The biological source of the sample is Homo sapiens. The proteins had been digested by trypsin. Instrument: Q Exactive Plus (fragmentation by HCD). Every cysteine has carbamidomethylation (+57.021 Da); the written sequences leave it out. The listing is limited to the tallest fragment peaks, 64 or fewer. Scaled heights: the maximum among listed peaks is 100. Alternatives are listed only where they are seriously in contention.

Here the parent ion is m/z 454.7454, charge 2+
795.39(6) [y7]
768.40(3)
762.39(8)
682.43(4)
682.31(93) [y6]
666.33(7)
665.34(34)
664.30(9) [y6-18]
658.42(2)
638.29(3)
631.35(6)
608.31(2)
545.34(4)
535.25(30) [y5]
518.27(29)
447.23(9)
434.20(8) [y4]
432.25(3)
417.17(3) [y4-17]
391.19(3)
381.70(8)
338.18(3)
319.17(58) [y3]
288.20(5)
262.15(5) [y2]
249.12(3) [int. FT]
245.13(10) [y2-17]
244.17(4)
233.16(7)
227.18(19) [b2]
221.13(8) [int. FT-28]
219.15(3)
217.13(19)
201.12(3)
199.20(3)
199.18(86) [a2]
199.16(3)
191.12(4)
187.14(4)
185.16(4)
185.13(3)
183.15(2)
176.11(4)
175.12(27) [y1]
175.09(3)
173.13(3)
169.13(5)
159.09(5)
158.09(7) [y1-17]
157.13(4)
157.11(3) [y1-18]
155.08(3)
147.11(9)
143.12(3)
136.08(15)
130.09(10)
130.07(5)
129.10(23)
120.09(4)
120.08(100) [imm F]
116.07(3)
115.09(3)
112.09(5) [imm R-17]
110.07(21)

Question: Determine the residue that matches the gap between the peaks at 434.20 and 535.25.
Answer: Here the gap is 101.05, a match for threonine (T) with its residue mass of 101.05.

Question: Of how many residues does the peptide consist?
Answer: Number of residues: 8.

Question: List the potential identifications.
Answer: LIFTDGSR (high, 99%)